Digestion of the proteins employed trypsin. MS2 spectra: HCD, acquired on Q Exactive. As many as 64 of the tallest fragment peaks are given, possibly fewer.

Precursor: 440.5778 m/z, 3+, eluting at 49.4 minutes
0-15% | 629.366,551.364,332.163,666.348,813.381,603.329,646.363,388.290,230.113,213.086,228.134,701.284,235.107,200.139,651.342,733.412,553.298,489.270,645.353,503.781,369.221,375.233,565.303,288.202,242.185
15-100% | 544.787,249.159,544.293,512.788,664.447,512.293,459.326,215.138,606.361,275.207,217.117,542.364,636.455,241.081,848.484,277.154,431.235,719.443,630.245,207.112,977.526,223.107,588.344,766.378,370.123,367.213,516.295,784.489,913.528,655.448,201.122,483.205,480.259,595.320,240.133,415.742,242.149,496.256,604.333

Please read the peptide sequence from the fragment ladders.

The precursor ion (m/z 440.5778, charge 3+) has a neutral mass of 1318.712 Da.

y series, C-terminal end first, starting from the mass of water plus a proton (19.018):
y2 275.207: +256.189 = a mass that would fit K + K
y3 388.290: +113.083 = L/I
y4 459.326: +71.036 = A
y5 606.361: +147.035 = M(+15.99)
y6 719.443: +113.082 = L/I
y7 848.484: +129.041 = E
y8 977.526: +129.042 = E
Beyond the last y ion, up to the whole peptide (MH+): 342.19 = possibly R + W

From these steps alone: [342.19]EELM(ox)AL[256.189]. I and L are not distinguished.

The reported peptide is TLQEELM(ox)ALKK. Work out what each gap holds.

342.19 = TLQ (calculated 342.190)
256.189 = KK (calculated 256.190)
Its calculated mass is 1318.717 Da, and the precursor gives 1318.712.

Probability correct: 0.99
Fragment matches: y2 = 275.207, y3 = 388.290, y4 = 459.326, y5 = 606.361, y6 = 719.443, y7 = 848.484, y8 = 977.526, y8++ = 489.270, y9++ = 553.298, b2 = 215.138, y5-CH4SO = 542.364, y6-CH4SO = 655.448, y7-CH4SO = 784.489, y7-H2O++ = 415.742, y8-CH4SO = 913.528, y8-H2O++ = 480.259, y9-H2O++ = 544.293, y9-NH3++ = 544.787, int. LM(ox)A = 332.163